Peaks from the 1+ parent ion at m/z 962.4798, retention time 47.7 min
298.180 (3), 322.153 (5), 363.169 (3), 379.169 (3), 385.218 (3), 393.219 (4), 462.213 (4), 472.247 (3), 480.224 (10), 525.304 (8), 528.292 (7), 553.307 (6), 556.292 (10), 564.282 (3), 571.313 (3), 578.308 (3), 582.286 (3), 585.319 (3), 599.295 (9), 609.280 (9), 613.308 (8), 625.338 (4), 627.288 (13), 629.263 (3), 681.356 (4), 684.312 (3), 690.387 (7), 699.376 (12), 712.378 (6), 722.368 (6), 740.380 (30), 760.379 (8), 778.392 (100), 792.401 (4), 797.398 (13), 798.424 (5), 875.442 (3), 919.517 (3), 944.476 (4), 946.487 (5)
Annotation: y7 778.392, y8 875.442, b3 322.153, b4 379.169, b5 480.224, b6 627.288, b7 740.380, b8 797.398, y7-H2O 760.379, b5-H2O 462.213, b6-H2O 609.280, b7-H2O 722.368, a6 599.295, a7 712.378, precursor-H2O 944.476
Rank 1: SPHGTFLGF
How sure: 0.99
Mods: none; Precursor error: +7.0 ppm; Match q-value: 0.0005; Protein: Tumor necrosis factor ligand superfamily member 13 (TNFSF13, O75888); Protein positions: 239-247; Taxon: Homo sapiens; Order taken from the database: none

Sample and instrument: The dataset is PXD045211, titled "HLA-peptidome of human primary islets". Species: Homo sapiens. Islets lysed by bead beating in IGEPAL buffer; HLA-I complexes immunoprecipitated with W6/32 beads, peptides acid-eluted, 5 kDa filtered, C18 cleaned; nanoElute Aurora C18 60 min gradient on timsTOF SCP, DDA-PASEF. The sample: material: pancreatic islets; clinical group: non-diabetic donor; treatment: none (untreated); extract: HLA class I-bound peptides (W6/32 immunoprecipitation). Keep in mind that nobody digested this sample with a protease before measuring it. Analysis was carried out on timsTOF SCP.